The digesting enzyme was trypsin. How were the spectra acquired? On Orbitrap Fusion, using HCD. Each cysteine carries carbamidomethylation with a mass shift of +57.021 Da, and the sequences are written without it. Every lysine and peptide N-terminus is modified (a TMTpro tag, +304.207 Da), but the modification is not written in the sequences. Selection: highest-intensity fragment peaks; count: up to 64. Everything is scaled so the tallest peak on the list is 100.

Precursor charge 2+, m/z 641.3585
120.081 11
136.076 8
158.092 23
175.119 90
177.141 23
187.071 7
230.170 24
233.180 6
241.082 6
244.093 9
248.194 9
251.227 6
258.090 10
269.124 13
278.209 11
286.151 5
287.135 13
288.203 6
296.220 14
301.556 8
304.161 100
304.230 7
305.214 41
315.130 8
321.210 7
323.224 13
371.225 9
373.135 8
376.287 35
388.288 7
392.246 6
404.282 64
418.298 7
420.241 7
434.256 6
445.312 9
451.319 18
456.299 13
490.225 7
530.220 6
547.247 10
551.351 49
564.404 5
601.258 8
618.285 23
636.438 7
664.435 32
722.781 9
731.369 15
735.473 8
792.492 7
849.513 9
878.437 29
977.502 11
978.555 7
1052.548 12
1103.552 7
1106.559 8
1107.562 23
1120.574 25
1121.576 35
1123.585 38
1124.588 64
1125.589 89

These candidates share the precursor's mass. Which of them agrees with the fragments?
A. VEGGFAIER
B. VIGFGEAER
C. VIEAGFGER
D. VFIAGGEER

VFIAGGEER, labeled D. The matched b and y ions number 5 for A, 5 for B, 5 for C and 14 for D.

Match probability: 0.99
Assignments:
120.081	imm(F)
158.092	y1-NH3
175.119	y1
187.071	internal-GE
244.093	internal-GGE
286.151	y2-H2O
287.135	y2-NH3
304.161	y2
305.214	tag ion
315.130	internal-AGGE
373.135	internal-GGEE
376.287	a1
404.282	b1
490.225	y4
530.220	y5-NH3
547.247	y5
551.351	b2
601.258	y6-NH3
618.285	y6
636.438	a3
664.435	b3
731.369	y7
735.473	b4
792.492	b5
849.513	b6
878.437	y8
978.555	b7